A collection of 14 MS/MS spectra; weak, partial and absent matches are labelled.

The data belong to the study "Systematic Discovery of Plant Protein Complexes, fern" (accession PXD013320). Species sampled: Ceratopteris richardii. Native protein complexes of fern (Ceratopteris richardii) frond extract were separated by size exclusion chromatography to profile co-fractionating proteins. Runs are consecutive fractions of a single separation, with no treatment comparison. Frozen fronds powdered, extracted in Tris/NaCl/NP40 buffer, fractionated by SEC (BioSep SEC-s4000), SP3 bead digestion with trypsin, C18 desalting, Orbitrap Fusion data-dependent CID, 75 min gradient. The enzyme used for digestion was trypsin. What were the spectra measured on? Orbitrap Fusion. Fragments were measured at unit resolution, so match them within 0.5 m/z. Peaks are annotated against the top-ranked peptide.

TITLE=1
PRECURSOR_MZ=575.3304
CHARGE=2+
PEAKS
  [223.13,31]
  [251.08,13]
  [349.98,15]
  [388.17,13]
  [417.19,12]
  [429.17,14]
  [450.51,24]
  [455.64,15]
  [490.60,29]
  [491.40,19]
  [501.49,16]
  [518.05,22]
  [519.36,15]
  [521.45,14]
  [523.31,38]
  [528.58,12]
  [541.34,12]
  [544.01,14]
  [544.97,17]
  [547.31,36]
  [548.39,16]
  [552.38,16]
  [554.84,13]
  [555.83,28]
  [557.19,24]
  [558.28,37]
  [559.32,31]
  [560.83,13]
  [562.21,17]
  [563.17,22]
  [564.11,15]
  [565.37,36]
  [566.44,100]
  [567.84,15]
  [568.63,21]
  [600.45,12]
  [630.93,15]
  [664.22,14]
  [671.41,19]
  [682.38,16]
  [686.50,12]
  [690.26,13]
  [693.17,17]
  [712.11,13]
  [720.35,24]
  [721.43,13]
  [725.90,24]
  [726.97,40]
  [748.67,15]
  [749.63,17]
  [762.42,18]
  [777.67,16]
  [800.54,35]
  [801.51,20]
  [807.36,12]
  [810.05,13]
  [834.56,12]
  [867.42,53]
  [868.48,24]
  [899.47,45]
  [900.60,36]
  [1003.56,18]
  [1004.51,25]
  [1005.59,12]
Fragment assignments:
y4	388.17
y5	501.49
y6	600.45
y7	671.41
y8	800.54
y9	899.47
y9++	450.51
b2	251.08
b3	349.98
b7	762.42
b10	1003.56
a2	223.13
precursor-H2O++	566.44
y8 iso1	801.51
First choice: SYVEAVLAGLK (probable, 90%)
Theoretical neutral mass: 1148.6441 Da
Precursor error: +1.8 ppm
Protein: Adenosine deaminase domain-containing protein (KP509_28G043800, A0A8T2RE69)

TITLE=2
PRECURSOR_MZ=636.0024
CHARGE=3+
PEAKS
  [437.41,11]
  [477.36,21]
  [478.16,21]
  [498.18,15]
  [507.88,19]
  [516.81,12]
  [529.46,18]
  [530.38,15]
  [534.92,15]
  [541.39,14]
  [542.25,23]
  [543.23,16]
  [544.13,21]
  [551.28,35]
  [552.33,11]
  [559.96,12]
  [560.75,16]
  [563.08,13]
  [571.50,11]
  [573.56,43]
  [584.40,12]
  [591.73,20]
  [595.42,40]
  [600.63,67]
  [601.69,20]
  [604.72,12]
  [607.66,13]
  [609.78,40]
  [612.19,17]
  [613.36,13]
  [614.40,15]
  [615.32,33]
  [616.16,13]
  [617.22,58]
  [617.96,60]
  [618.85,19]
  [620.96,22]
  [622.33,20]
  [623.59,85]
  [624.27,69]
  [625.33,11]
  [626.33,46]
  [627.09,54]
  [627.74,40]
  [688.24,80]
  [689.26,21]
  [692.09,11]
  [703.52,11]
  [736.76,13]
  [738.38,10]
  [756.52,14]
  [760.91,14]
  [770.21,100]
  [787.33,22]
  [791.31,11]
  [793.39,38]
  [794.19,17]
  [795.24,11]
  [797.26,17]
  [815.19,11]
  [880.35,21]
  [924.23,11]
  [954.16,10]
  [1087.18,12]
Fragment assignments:
y5	617.22
y6	688.24
y7	787.33
b13++	609.78
b18++	880.35
b11++ or y10++	516.81
y6 iso1	689.26
First choice: VSSHPAPPTASSVAEDLLK (uncertain, 60%); or anything else (uncertain, 40%)

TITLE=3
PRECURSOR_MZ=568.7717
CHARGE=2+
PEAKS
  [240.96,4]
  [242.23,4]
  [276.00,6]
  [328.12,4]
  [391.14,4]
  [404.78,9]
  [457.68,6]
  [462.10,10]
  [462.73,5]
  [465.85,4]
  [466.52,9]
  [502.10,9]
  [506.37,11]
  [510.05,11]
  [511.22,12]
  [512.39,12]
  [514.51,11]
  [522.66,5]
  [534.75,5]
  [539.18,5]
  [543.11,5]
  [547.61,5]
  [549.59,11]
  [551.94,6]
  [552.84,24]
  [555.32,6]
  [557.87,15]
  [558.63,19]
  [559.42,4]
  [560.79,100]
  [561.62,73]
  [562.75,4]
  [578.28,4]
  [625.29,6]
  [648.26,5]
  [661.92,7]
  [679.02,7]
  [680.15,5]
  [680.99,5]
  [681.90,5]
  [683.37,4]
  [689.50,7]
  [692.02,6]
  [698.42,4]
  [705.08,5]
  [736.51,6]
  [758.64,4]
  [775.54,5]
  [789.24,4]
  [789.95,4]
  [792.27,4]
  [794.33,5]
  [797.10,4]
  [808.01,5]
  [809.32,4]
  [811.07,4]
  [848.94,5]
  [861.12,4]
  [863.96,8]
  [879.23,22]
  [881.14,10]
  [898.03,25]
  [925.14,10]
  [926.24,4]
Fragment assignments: none made
First choice: no confident match

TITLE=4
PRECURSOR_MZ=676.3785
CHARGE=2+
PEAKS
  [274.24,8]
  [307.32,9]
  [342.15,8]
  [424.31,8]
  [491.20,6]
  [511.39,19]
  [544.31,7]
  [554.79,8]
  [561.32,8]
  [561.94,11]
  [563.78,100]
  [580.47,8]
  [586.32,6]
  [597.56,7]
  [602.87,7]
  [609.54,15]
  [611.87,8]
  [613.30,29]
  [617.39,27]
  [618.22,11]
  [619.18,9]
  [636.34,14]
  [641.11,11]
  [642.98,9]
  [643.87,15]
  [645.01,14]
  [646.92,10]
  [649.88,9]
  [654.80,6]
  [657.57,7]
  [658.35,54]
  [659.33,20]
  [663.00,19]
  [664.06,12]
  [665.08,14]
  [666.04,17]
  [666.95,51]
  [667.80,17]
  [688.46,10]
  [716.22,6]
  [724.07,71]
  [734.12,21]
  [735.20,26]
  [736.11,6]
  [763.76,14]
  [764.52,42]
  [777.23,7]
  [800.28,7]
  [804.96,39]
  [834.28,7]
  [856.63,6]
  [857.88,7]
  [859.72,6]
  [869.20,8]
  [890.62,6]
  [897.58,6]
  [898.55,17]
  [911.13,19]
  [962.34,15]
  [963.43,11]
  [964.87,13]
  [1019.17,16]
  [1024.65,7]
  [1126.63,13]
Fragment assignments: none made
First choice: no reliable match

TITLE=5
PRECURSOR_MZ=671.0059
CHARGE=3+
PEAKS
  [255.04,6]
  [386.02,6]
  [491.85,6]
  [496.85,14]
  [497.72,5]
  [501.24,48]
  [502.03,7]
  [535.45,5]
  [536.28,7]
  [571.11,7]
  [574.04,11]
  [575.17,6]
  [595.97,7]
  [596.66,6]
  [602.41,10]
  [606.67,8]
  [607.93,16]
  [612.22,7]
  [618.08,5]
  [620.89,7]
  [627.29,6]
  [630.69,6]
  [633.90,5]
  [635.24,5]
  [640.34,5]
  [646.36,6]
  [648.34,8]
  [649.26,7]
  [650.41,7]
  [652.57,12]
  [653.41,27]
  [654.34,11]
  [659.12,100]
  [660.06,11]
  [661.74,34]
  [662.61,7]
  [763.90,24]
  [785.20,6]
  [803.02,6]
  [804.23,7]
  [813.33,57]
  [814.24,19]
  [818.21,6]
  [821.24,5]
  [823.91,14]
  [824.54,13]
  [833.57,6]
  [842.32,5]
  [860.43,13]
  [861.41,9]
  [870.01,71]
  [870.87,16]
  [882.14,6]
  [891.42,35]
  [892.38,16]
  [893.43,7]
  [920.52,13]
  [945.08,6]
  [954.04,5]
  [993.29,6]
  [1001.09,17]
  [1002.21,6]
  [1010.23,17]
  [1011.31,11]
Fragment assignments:
y8++	501.24
y11++	633.90
y13++	763.90
y14++	813.33
y15++	870.01
y16++	920.52
b10-H2O++	496.85
First choice: NGTIVFLHGAPTQSYSYR (probable, 95%)
Theoretical neutral mass: 2009.9959 Da
Precursor error: -0.0 ppm
Protein: AB hydrolase-1 domain-containing protein (KP509_31G023700, A0A8T2QWJ7)

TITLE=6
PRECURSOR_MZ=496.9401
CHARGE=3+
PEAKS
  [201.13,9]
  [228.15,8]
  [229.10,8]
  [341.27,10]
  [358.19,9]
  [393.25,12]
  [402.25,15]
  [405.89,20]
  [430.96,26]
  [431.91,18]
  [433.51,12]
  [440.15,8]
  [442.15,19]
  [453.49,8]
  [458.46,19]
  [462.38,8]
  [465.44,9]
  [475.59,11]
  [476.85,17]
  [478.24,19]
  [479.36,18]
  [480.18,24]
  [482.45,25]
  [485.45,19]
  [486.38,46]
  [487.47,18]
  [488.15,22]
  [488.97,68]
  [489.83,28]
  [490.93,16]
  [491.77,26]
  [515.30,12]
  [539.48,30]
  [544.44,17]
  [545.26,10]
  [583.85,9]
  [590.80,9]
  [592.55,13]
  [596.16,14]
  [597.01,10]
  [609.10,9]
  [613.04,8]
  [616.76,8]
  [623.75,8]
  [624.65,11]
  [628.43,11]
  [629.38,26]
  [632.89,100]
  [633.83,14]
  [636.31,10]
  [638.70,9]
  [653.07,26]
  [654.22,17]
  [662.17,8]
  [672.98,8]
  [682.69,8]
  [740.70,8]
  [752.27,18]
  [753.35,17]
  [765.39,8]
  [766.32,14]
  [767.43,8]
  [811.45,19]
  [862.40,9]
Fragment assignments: none made
First choice: not identified

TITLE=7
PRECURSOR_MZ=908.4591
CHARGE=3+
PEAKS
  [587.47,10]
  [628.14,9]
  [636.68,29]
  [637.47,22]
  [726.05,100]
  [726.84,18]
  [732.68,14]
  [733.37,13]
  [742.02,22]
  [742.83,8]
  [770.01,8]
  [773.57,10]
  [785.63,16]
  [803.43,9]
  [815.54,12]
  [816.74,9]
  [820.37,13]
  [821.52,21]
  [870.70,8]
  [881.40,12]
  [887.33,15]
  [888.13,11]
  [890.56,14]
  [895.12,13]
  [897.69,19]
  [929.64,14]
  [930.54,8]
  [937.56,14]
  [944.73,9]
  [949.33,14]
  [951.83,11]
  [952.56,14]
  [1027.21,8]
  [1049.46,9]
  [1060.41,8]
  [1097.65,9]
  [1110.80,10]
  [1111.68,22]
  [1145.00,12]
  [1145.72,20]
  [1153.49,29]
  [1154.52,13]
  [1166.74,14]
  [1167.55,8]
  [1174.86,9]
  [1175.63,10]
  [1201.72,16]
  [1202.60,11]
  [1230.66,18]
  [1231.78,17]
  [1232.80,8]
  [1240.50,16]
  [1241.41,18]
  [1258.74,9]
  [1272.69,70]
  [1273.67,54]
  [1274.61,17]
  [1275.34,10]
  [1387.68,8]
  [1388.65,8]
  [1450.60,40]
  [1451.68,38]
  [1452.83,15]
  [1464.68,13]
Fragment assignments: none made
First choice: unidentified

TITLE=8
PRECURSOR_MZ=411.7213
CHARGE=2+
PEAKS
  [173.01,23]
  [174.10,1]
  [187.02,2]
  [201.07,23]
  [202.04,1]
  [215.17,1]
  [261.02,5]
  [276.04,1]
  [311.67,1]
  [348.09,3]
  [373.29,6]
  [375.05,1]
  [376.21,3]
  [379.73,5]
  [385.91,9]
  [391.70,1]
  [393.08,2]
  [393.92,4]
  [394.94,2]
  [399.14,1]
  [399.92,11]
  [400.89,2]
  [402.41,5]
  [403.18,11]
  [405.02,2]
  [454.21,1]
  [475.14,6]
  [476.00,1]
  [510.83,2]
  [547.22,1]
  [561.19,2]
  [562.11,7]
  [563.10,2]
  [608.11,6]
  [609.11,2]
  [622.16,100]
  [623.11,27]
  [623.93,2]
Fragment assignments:
y2	261.02
y3	376.21
y4	475.14
y5	622.16
b2	201.07
b3	348.09
b5	562.11
a2	173.01
y4 iso1	476.00
b5 iso1	563.10
y5 iso1	623.11
First choice: TVFVDNK (uncertain, 60%); or anything else (uncertain, 40%)

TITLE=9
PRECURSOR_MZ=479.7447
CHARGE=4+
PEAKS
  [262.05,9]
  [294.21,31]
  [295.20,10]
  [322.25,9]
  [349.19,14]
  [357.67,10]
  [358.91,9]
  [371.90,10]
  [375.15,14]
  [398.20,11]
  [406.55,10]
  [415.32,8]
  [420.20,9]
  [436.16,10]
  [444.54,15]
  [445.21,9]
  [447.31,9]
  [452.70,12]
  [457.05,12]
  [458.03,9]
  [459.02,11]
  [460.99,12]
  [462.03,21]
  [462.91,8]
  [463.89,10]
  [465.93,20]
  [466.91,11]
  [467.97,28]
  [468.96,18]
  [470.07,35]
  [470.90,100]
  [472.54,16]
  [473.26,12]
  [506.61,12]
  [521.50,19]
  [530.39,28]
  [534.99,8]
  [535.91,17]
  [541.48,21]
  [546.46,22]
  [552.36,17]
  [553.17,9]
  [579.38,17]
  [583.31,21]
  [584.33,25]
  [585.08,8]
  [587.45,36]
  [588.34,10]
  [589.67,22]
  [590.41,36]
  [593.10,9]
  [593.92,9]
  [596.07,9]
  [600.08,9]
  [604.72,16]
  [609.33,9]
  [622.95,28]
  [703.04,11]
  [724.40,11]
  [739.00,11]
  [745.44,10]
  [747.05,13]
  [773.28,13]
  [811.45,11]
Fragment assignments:
y3	375.15
y10++	587.45
b6++	371.90
b8++	472.54
b10++ or y5-H2O	584.33
y12++ or b6-H2O	724.40
First choice: QLARC(+57.02)LNSSHFQVAER (uncertain, 40%); or anything else (uncertain, 60%)

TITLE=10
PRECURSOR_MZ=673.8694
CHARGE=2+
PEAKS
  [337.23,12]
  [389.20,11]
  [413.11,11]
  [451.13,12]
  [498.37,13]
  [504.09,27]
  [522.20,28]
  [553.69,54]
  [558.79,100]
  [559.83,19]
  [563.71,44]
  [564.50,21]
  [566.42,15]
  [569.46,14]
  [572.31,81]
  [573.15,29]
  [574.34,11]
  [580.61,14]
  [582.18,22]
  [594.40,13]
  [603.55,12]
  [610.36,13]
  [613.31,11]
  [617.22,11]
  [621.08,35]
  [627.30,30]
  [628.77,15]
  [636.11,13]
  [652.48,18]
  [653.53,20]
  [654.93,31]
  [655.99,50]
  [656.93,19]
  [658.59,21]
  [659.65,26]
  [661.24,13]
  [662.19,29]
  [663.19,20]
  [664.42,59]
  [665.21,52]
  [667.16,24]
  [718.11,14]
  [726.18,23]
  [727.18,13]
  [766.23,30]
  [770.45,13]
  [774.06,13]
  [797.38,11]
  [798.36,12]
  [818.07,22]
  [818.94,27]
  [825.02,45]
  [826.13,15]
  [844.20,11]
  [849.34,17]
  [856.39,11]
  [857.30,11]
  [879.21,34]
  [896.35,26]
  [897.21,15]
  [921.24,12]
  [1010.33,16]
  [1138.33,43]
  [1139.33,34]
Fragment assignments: none made
First choice: unknown

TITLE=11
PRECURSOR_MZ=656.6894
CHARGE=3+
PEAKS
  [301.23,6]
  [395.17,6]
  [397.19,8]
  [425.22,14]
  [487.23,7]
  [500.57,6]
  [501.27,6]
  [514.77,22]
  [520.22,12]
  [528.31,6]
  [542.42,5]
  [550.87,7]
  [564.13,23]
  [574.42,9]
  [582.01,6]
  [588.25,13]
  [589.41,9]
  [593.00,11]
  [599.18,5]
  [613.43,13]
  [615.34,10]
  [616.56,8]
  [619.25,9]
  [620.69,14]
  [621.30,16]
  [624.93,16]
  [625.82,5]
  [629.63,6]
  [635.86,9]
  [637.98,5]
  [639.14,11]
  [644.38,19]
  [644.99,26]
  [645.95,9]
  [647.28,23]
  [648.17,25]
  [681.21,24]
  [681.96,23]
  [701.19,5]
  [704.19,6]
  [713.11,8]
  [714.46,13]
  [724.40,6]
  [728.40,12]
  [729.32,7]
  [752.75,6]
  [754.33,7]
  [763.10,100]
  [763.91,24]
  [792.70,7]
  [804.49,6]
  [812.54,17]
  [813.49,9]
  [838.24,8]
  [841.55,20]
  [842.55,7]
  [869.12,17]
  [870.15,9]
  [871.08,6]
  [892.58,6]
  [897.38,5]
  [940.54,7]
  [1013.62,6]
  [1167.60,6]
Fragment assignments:
y4	528.31
y5	615.34
y6	728.40
y7	841.55
y8	940.54
y11++	644.38
y12++	713.11
b6	681.21
b9++	514.77
b10++	564.13
b11++	621.30
b15++	838.24
b4-H2O	395.17
y6 iso1	729.32
y7 iso1	842.55
First choice: (-17.03)-QLSTMHPLHVLLSPHFK (probable, 95%)
Theoretical neutral mass: 1967.0451 Da
Precursor error: +0.6 ppm

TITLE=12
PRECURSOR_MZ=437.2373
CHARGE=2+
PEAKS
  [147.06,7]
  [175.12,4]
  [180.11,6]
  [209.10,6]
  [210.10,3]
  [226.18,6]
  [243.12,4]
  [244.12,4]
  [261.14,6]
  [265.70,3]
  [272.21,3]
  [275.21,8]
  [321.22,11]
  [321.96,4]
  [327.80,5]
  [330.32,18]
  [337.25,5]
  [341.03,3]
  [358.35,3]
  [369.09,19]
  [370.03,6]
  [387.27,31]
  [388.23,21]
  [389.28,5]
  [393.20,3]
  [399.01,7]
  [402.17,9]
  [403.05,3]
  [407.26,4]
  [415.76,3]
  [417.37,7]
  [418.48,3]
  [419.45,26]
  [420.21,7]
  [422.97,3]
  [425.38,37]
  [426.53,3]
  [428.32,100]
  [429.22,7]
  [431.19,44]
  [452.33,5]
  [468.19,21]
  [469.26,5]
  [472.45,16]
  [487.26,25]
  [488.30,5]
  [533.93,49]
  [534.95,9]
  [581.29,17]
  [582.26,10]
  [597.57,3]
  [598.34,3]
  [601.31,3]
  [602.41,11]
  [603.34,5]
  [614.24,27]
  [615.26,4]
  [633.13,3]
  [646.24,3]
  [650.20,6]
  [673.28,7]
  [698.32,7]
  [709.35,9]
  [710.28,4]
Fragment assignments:
y1	147.06
y2	275.21
y4	487.26
y5	602.41
b3	272.21
b4	387.27
b4-H2O	369.09
b5-H2O	468.19
b6-H2O	581.29
b7-H2O	709.35
precursor-H2O++	428.32
b4-H2O iso1	370.03
b5-H2O iso1	469.26
y4 iso1	488.30
y5 iso1	603.34
First choice: EAADVIQK (probable, 95%)
Theoretical neutral mass: 872.4603 Da
Precursor error: -0.3 ppm

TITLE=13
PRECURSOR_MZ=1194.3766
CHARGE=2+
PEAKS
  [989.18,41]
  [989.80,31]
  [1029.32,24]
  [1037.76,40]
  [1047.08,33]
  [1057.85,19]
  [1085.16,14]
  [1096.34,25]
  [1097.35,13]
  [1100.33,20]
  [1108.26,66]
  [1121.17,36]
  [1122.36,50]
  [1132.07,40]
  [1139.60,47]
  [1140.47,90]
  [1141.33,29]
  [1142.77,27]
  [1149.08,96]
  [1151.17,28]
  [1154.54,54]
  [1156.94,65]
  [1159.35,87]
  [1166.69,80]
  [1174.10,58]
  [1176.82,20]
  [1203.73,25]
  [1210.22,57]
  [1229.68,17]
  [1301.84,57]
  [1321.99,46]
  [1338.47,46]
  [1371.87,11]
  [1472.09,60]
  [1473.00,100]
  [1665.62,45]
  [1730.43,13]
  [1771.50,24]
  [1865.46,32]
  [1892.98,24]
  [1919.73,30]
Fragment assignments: none made
First choice: unknown

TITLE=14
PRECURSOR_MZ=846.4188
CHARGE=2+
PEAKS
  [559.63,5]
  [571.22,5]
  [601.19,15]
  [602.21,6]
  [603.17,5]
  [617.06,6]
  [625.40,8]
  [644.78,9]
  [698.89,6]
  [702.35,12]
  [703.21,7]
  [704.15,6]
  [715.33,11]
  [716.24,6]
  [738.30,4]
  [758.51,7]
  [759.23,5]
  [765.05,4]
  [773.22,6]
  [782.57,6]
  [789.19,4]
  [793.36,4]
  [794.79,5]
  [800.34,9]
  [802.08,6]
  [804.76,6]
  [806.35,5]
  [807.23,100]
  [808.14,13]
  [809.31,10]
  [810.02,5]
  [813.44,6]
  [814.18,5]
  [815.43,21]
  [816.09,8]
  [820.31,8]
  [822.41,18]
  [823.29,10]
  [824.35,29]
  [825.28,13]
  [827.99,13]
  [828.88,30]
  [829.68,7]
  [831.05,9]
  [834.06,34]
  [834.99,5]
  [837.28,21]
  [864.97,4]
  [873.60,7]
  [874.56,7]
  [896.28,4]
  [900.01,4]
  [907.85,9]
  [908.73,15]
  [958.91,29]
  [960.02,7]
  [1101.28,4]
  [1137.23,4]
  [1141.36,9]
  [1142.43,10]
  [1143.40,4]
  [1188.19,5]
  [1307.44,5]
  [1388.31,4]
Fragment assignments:
b7	715.33
precursor-H2O++	837.28
First choice: (+42.01)-SLSNPSSSSSRSANLR (uncertain, 40%); or anything else (uncertain, 60%)